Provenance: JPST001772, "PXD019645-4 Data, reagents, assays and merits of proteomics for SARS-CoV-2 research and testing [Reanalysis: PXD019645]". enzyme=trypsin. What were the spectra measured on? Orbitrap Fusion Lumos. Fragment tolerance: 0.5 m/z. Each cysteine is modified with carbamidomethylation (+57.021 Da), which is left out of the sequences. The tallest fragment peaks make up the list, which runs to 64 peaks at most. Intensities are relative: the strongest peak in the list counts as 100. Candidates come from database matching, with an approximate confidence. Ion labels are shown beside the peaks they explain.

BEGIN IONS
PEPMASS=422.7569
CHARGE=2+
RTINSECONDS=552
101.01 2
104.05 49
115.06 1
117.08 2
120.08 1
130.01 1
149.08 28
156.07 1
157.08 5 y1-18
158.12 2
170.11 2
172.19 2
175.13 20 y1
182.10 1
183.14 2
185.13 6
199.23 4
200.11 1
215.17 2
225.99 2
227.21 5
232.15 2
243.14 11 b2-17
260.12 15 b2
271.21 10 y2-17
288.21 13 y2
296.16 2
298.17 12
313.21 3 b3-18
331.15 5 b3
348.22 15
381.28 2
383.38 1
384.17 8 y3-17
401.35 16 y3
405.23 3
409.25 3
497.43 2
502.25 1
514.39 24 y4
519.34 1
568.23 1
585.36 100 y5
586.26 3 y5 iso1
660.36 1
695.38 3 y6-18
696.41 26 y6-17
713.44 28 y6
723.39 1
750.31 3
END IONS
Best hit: MQALLIR - 0.99
Calculated monoisotopic mass: 843.5000 Da
Precursor mass error: -0.9 ppm
Bonds covered: 6 of 6
Measured neutral mass: 843.499 Da
Residues the ladder does not order: none